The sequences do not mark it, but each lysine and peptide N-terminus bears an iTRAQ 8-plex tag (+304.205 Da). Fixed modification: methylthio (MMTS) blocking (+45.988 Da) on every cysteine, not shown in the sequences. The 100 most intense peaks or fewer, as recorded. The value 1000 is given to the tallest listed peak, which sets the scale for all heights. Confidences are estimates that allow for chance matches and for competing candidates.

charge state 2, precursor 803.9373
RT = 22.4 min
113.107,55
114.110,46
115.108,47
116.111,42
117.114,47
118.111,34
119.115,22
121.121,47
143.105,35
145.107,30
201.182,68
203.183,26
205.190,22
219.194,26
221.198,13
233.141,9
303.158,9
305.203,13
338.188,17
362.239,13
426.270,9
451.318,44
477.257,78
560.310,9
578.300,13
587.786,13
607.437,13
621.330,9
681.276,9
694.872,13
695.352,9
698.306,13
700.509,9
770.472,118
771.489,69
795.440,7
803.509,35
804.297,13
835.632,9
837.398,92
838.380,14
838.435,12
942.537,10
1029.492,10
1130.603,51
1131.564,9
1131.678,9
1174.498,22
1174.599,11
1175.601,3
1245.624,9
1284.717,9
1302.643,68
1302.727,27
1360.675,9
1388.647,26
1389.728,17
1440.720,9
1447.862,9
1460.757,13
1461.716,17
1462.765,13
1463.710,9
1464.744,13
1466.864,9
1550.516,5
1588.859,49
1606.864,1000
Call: GDTSGDYRK
Probability: 0.99
Not ruled out: none in contention
PTMs: only the fixed ones | Calculated mass: 1605.8572 Da | Error: +1.8 ppm | Backbone bonds with an ion: 6 of 8 | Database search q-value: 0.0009 | Observed mass: 1605.860 Da | Residues whose order the peaks leave open: G5-D6, Y7-R8
Interpreted peaks: precursor = 1606.864; y3 = 770.472; b6 = 837.398; b2 = 477.257; reporter = 113.107; y7 = 1130.603; reporter = 117.114; reporter = 121.121; reporter = 115.108; reporter = 114.110; y1 = 451.318; reporter = 116.111; reporter = 118.111; reporter = 119.115; b1 = 362.239; b3 = 578.300; y5 = 942.537; y8 = 1245.624

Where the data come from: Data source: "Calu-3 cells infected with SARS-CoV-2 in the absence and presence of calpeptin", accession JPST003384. Sample origin: Homo sapiens. The sample: strain: Calu-3; material: cells. Proteolytic enzyme: trypsin. Acquisition instrument: TripleTOF 5600.